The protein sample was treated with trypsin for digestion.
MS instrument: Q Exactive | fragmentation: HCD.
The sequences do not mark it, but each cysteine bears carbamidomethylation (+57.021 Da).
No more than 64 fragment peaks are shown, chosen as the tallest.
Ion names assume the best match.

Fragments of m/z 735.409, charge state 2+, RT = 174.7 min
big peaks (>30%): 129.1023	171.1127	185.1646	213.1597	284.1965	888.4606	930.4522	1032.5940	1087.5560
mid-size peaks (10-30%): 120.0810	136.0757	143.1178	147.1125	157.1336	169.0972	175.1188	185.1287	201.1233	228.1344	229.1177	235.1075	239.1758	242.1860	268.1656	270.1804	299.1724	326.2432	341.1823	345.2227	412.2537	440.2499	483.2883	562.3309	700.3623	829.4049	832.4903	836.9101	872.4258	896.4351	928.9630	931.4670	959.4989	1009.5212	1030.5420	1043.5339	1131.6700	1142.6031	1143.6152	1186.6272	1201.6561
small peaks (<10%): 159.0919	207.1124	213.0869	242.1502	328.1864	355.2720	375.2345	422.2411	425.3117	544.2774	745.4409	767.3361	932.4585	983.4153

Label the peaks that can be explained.
m/z 175.1188: y1 +R
m/z 375.2345: y3 +SL
m/z 888.4606: y8
m/z 959.4989: y9 +A
m/z 1030.5420: y10 +A
m/z 1087.5560: y11 +G
m/z 544.2774: y11^2
m/z 1186.6272: y12 +V
m/z 171.1127: b2 +VA
m/z 284.1965: b3 +L
m/z 143.1178: a2
m/z 228.1344: internal VGA
m/z 268.1656: internal PAV
m/z 270.1804: internal LVG
m/z 299.1724: internal VGAA

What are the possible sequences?
VALVGAAPAVMDSLR [99%]

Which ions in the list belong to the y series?
y1, y3, y8, y9, y10, y11 and y12.

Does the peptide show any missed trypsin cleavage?
None.

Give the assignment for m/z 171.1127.
At m/z 171.1127 the ion is b2, which denotes the first 2 residues (VA), charge 1+.

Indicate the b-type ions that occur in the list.
b2 and b3.